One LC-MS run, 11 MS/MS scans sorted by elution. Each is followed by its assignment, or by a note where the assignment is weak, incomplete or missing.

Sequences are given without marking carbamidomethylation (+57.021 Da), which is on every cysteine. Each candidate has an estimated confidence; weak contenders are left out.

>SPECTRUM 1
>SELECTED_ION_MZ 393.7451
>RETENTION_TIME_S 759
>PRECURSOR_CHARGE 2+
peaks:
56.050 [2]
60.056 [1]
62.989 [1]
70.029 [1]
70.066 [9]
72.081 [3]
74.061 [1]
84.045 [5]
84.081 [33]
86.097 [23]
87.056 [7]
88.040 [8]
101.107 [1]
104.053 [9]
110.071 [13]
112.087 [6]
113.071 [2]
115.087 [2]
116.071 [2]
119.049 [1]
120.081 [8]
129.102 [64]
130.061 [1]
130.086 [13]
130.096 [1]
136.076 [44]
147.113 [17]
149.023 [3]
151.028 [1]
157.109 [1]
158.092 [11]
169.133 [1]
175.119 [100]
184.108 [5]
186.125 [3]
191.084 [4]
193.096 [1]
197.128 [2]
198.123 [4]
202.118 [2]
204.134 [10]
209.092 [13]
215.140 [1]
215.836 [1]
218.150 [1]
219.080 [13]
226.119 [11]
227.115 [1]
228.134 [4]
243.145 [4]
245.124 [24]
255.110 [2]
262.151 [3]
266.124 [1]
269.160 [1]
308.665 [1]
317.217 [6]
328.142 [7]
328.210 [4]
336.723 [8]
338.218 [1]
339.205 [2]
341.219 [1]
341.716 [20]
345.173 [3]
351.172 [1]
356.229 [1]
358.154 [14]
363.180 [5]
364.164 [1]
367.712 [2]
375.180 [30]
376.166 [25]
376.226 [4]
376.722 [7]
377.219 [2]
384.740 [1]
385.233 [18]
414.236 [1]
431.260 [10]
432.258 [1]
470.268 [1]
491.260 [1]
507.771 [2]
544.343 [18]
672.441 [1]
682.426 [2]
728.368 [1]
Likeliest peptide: NKINLGK, probability 99%
Peak identities: 84.081 = K-NH3 immonium; 86.097 = L/I immonium; 87.056 = a1; 101.107 = K immonium; 129.102 = y1-H2O; 130.086 = y1-NH3; 147.113 = y1; 186.125 = y2-H2O; 204.134 = y2; 226.119 = b2-NH3; 243.145 = b2; 317.217 = y3; 328.210 = y6-NH3++; 336.723 = y6++; 338.218 = b3-H2O; 339.205 = b3-NH3; 341.219 = int. INL; 356.229 = b3; 384.740 = precursor-H2O++; 385.233 = precursor-NH3++; 414.236 = y4-NH3; 431.260 = y4; 470.268 = b4; 544.343 = y5; 672.441 = y6

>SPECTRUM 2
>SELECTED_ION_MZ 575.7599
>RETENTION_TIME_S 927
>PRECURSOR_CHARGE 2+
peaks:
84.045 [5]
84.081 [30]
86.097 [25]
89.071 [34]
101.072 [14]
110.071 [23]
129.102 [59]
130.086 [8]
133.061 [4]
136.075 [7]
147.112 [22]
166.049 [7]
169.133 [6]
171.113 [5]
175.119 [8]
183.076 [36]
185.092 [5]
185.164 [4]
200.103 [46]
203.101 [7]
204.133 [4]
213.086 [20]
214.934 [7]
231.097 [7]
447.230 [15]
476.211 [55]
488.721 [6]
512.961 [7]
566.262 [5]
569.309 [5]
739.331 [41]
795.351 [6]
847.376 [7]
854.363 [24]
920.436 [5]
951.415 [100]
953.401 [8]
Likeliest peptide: AQPDYEGNTR, probability 99%
Peak identities: 84.045 = E-H2O immonium; 101.072 = Q immonium; 136.075 = Y immonium; 175.119 = y1; 183.076 = b2-NH3; 185.092 = int. PD-CO; 200.103 = b2; 213.086 = int. PD; 447.230 = y4; 476.211 = y8++; 739.331 = y6; 854.363 = y7; 951.415 = y8

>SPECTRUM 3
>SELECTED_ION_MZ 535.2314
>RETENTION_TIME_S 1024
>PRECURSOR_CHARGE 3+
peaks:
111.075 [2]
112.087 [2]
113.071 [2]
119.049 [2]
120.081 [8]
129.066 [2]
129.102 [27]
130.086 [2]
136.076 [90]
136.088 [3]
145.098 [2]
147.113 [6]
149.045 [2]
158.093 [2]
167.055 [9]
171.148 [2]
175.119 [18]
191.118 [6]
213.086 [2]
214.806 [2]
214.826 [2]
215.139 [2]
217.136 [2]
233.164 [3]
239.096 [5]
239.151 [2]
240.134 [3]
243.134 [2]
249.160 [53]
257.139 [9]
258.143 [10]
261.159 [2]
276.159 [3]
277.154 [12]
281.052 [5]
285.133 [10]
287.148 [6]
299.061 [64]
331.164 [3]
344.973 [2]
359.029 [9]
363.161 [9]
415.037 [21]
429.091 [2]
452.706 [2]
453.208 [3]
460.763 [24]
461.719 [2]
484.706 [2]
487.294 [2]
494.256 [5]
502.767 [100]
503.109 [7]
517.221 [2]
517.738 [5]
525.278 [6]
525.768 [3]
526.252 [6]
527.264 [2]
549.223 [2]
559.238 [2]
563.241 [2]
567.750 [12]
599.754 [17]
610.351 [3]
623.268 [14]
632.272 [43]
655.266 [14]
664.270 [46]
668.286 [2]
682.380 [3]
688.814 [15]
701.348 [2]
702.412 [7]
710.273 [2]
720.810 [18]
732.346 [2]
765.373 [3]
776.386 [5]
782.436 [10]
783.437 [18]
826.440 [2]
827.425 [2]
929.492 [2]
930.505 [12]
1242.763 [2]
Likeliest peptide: YLETEQDM[+15.9949]SCRR, probability 99%
Peak identities: 112.087 = R-NH3 immonium; 136.076 = Y immonium; 158.093 = y1-NH3; 175.119 = y1; 249.160 = a2; 277.154 = b2; 331.164 = y5-CH4SO++; 363.161 = y5++; 452.706 = y7-CH4SO++; 484.706 = y7++; 549.223 = y8++; 567.750 = y9-CH4SO++; 599.754 = y9++; 632.272 = y10-CH4SO++; 655.266 = y10-H2O++; 664.270 = y10++; 688.814 = y11-CH4SO++; 720.810 = y11++

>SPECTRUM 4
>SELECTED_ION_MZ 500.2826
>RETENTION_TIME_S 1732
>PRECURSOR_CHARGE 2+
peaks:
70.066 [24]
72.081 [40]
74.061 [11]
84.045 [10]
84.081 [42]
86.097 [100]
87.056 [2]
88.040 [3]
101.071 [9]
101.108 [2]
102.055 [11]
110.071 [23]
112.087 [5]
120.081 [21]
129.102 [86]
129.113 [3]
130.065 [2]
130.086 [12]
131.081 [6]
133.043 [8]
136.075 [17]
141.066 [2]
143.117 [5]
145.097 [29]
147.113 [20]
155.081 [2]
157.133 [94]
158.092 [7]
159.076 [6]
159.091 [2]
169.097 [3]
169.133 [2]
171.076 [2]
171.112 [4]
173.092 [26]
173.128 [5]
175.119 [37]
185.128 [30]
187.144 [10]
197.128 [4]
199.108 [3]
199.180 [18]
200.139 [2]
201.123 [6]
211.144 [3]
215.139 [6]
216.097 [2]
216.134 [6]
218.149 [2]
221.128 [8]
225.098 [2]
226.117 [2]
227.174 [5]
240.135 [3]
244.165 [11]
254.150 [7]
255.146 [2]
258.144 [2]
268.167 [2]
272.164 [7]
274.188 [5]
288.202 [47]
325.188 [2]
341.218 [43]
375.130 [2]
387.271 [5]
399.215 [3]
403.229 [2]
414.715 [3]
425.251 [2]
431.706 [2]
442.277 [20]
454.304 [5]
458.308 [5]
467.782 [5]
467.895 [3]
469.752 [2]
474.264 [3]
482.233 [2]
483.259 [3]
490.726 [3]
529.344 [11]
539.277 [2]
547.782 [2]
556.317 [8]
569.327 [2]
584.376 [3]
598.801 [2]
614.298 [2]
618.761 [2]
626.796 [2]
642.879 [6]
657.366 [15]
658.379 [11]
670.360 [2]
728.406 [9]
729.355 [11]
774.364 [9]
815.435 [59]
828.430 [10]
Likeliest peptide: AISATNPGIR, probability 99%
Peak identities: 70.066 = P immonium; 74.061 = T immonium; 86.097 = L/I immonium; 87.056 = N immonium; 112.087 = R-NH3 immonium; 129.113 = R immonium; 131.081 = int. SA-CO; 141.066 = int. SA-H2O; 143.117 = int. GI-CO; 155.081 = int. PG; 157.133 = a2; 158.092 = y1-NH3; 159.076 = int. SA; 171.112 = int. GI; 173.128 = int. IS-CO; 175.119 = y1; 185.128 = b2; 201.123 = int. IS; 216.097 = int. TN; 244.165 = a3; 254.150 = b3-H2O; 268.167 = int. PGI; 272.164 = b3; 288.202 = y2; 325.188 = b4-H2O; 399.215 = y8-H2O++; 425.251 = y4-NH3; 442.277 = y4; 556.317 = y5; 657.366 = y6; 728.406 = y7; 815.435 = y8
Apparently also in the isolation window: TAVCDIPPK/2 at m/z 500.76, with 147.113 = y1; 173.092 = b2; 341.218 = y3; 454.304 = y4; 569.327 = y5; 729.355 = y6; 828.430 = y7

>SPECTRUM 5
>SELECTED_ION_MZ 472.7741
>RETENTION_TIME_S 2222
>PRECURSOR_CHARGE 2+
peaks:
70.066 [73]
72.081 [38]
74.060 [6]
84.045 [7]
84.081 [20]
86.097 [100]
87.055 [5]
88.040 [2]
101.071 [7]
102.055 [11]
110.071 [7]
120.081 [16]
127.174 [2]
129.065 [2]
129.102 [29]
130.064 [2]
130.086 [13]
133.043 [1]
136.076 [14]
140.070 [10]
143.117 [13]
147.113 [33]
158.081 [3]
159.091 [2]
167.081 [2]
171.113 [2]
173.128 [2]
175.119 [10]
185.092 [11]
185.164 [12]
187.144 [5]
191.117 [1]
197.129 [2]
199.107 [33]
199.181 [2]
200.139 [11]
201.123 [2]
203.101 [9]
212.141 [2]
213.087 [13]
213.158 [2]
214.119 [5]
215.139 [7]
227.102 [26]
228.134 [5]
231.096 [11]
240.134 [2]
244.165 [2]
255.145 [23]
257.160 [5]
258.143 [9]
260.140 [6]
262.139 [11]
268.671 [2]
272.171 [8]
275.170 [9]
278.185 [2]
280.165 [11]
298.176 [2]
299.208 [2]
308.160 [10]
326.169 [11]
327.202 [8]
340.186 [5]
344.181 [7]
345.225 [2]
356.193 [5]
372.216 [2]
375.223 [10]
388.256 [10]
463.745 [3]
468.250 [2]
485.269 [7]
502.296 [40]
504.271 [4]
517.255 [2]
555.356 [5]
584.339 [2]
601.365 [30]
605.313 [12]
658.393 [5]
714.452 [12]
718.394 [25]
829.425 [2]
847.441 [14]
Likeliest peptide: ETLVNLQK, probability 99%
Peak identities: 72.081 = V immonium; 74.060 = T immonium; 84.045 = E-H2O immonium; 84.081 = K-NH3 immonium; 86.097 = L/I immonium; 87.055 = N immonium; 101.071 = Q immonium; 102.055 = a1; 129.102 = y1-H2O; 130.086 = y1-NH3; 147.113 = y1; 203.101 = a2; 213.087 = b2-H2O; 231.096 = b2; 257.160 = y2-H2O; 258.143 = y2-NH3; 275.170 = y2; 326.169 = b3-H2O; 327.202 = int. LVN; 344.181 = b3; 356.193 = int. NLQ; 388.256 = y3; 485.269 = y4-NH3; 502.296 = y4; 584.339 = y5-NH3; 601.365 = y5; 714.452 = y6

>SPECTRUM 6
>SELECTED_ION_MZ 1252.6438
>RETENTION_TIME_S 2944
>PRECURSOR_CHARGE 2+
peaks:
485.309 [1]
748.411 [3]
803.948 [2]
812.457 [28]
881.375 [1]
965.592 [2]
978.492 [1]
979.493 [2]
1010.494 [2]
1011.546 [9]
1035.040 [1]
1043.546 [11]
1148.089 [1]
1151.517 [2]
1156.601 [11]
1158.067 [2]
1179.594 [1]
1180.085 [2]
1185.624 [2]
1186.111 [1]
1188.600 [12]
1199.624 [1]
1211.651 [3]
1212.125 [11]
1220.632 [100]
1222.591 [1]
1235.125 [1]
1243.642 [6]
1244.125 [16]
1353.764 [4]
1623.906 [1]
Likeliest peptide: VFGDSLM[+15.9949]DNRPAGYPLNRPIQK, probability 90%
Peak identities: 485.309 = y4; 803.948 = y14-NH3++; 812.457 = y14++; 881.375 = b8; 965.592 = y8; 1010.494 = b18++; 1011.546 = y18-CH4SO++; 1035.040 = y18-NH3++; 1043.546 = y18++; 1151.517 = b10; 1179.594 = b21++; 1243.642 = precursor-H2O++; 1244.125 = precursor-NH3++; 1353.764 = y12; 1623.906 = y14

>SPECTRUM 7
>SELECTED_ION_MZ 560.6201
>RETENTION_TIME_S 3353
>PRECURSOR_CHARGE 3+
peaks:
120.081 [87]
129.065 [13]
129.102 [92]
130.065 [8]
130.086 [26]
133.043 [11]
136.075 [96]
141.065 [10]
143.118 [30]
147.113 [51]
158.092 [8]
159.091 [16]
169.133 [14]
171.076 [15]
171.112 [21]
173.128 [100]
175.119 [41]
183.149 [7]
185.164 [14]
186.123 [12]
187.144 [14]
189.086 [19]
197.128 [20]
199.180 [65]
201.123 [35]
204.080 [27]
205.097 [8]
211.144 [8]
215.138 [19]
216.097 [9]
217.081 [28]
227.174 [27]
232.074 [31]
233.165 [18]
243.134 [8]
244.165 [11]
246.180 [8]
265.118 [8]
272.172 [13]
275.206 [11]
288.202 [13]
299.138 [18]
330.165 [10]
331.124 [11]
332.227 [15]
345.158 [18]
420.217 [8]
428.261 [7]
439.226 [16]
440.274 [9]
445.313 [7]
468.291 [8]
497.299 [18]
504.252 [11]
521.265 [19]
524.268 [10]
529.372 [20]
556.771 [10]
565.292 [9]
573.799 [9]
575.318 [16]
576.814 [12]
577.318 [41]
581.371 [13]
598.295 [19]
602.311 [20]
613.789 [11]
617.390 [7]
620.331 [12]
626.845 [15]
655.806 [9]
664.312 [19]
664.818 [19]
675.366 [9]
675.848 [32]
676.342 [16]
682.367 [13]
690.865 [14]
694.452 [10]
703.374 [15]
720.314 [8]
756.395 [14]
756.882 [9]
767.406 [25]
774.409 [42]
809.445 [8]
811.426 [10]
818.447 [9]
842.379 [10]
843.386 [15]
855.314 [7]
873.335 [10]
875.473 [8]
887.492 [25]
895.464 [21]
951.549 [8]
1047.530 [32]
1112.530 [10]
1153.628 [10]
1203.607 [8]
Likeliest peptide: TDIFGVGDEETAIGKK, probability 99%
Peak identities: 120.081 = F immonium; 129.102 = y1-H2O; 130.086 = y1-NH3; 147.113 = y1; 189.086 = a2; 217.081 = b2; 275.206 = y2; 330.165 = b3; 332.227 = y3; 445.313 = y4; 524.268 = y10++; 565.292 = y11-NH3++; 573.799 = y11++; 602.311 = y12++; 617.390 = y6; 675.848 = y13++; 875.473 = y8; 1047.530 = y10; 1203.607 = y12

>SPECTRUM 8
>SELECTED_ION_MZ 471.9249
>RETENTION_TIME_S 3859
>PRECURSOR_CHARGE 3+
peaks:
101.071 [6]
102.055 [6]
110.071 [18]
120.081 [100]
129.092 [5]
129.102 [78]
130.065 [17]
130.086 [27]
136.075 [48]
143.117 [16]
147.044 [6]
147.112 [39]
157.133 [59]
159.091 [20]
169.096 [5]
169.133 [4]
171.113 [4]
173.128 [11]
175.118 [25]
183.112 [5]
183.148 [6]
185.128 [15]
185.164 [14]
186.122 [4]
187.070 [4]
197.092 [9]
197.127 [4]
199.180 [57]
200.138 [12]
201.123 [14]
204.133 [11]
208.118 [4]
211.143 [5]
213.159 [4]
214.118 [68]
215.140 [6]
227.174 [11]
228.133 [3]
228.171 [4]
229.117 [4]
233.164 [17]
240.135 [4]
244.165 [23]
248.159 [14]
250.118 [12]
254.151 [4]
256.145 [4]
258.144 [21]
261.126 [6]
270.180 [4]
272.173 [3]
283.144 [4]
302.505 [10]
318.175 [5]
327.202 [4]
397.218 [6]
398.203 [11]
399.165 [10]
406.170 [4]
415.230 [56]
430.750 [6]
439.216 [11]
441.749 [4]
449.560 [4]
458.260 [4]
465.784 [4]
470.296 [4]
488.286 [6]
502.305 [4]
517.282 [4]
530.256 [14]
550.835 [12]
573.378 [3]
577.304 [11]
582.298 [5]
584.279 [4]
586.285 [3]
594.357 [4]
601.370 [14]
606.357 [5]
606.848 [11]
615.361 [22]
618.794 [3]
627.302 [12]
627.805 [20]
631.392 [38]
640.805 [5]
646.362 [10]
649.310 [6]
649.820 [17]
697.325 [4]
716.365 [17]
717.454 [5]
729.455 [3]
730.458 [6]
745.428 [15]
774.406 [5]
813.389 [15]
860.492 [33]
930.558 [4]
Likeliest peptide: VKIM[+15.9949]LPWDPNGK, probability 99%
Peak identities: 129.102 = y1-H2O; 130.086 = y1-NH3; 147.112 = y1; 159.091 = W immonium; 186.122 = y2-H2O; 204.133 = y2; 208.118 = y4++; 211.143 = b2-NH3; 228.171 = b2; 318.175 = y3; 397.218 = y4-H2O; 398.203 = y4-NH3; 415.230 = y4; 488.286 = b4; 530.256 = y5; 573.378 = a5; 601.370 = b5; 813.389 = y7

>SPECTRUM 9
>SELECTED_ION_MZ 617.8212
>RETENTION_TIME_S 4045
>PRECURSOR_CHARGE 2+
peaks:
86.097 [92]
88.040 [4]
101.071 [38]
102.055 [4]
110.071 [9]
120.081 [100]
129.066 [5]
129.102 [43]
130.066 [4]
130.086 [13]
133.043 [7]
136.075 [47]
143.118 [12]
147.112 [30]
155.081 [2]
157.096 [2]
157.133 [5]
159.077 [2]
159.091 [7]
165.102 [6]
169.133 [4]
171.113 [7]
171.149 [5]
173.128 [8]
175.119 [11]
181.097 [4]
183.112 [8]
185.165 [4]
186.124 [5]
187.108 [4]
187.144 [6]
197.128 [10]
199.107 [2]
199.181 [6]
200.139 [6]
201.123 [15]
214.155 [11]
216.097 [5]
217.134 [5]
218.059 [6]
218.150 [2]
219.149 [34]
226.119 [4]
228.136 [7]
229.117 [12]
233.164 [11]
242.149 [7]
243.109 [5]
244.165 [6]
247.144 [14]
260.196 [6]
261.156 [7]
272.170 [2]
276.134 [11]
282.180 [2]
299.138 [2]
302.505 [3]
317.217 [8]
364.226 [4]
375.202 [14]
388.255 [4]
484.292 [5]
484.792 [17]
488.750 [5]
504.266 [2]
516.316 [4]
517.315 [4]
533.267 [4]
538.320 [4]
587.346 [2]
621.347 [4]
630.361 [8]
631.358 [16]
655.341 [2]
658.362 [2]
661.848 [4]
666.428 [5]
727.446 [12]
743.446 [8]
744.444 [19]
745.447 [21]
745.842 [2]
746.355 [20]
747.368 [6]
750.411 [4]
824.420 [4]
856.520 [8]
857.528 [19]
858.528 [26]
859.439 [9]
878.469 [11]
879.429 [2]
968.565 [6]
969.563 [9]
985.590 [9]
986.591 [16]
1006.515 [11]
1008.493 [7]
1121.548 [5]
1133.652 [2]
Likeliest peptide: LDFLNQDELK, probability 99%
Peak identities: 86.097 = L/I immonium; 88.040 = D immonium; 101.071 = Q immonium; 102.055 = E immonium; 120.081 = F immonium; 129.102 = y1-H2O; 130.086 = y1-NH3; 147.112 = y1; 201.123 = a2; 229.117 = b2; 260.196 = y2; 375.202 = int. FLN; 504.266 = y4; 746.355 = y6; 859.439 = y7; 1006.515 = y8; 1121.548 = y9

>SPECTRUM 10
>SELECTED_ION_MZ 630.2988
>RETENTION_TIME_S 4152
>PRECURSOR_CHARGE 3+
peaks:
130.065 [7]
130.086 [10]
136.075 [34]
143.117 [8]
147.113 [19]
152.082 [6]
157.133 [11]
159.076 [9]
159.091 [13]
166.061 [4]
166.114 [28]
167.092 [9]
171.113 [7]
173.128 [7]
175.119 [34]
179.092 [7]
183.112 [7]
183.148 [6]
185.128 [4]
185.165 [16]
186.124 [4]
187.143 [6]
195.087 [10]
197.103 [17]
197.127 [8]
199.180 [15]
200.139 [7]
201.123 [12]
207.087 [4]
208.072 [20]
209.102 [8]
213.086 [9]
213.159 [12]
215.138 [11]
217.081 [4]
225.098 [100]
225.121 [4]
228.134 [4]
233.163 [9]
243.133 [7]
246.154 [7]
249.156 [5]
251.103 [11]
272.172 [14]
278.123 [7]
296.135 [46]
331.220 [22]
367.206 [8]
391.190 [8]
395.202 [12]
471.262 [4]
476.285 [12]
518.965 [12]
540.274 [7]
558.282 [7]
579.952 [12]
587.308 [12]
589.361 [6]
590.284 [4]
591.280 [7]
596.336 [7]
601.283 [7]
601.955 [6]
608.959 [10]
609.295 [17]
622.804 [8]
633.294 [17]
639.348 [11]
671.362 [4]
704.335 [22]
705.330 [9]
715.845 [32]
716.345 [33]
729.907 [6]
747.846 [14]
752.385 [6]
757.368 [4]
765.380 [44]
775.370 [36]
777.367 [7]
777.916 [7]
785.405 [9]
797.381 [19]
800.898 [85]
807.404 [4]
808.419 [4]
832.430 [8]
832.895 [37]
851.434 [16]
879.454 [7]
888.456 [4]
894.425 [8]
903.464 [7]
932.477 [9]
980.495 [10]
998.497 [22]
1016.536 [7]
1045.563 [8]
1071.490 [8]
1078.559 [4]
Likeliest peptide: SHAVWEM[+15.9949]VMNELDRR, probability 45%; or SHAVWEMVM[+15.9949]NELDRR, probability 45%
The doubt is over which residue is modified.
Peak identities, assuming the first: 159.091 = W immonium; 166.114 = y2++; 175.119 = y1; 197.103 = a2; 207.087 = b2-H2O; 225.098 = b2; 278.123 = b3-H2O; 296.135 = b3; 331.220 = y2; 367.206 = a4; 395.202 = b4; 558.282 = y9-CH4SO++; 590.284 = y9++; 601.283 = y14+++; 715.845 = y11-CH4SO++; 716.345 = y11-CH4SO++ isotope; 747.846 = y11++; 765.380 = y12-CH4SO++; 797.381 = y12++; 800.898 = y13-CH4SO++; 832.895 = y13++
Apparently also in the isolation window: KSLYFPDFIAANQESR/3 at m/z 629.32, with 633.294 = y5; 639.348 = b5; 704.335 = y6; 775.370 = y7; 851.434 = b7; 888.456 = y8; 998.497 = b8

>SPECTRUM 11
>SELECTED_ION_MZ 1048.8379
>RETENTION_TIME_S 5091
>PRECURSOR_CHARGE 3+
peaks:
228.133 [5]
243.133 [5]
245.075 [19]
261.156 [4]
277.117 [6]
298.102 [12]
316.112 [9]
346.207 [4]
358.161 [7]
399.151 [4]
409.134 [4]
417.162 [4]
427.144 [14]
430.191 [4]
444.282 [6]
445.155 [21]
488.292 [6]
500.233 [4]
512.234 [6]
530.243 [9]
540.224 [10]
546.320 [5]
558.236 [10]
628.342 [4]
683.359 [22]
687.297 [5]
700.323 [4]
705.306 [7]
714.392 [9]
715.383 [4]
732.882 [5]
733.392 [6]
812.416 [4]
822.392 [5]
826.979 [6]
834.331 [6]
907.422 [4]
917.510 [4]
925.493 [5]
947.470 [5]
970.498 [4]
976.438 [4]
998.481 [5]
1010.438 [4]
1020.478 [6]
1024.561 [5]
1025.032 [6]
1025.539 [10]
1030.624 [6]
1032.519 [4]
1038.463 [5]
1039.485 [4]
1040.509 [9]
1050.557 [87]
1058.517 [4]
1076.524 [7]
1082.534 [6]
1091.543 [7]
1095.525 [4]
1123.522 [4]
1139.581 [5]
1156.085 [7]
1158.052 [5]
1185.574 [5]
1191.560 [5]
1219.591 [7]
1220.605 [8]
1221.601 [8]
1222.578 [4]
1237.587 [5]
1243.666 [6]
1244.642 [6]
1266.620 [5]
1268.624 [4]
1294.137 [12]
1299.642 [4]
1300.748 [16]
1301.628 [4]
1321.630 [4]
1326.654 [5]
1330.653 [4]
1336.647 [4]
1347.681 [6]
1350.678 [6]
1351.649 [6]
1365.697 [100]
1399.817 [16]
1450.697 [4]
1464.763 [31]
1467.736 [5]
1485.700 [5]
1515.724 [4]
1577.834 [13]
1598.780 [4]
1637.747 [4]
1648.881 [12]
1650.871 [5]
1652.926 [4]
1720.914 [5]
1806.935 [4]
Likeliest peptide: EADEIFEFDGANSAAIVPEDVLEHSLAQK, probability 98%
Peak identities: 243.133 = int. EI; 245.075 = int. DE; 261.156 = int. IF; 277.117 = int. FE; 298.102 = b3-H2O; 316.112 = b3; 346.207 = y3; 358.161 = int. DEI; 417.162 = a4; 427.144 = b4-H2O; 445.155 = b4; 530.243 = a5; 540.224 = b5-H2O; 546.320 = y5; 558.236 = b5; 683.359 = y12++; 687.297 = b6-H2O; 705.306 = b6; 732.882 = y13++; 812.416 = y7; 834.331 = b7; 925.493 = y8; 1024.561 = y9; 1025.032 = y20++; 1025.539 = y20++ isotope; 1082.534 = y21++; 1139.581 = y10; 1156.085 = y22++; 1220.605 = y23++; 1268.624 = y11; 1294.137 = y24++; 1347.681 = y12-H2O; 1350.678 = y25++; 1365.697 = y12; 1464.763 = y13; 1577.834 = y14; 1648.881 = y15; 1806.935 = y17

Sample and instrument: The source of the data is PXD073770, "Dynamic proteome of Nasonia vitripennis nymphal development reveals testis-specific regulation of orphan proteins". Species of origin: Nasonia vitripennis. The peptides come from proteins digested with trypsin. Spectra were acquired on Q Exactive HF.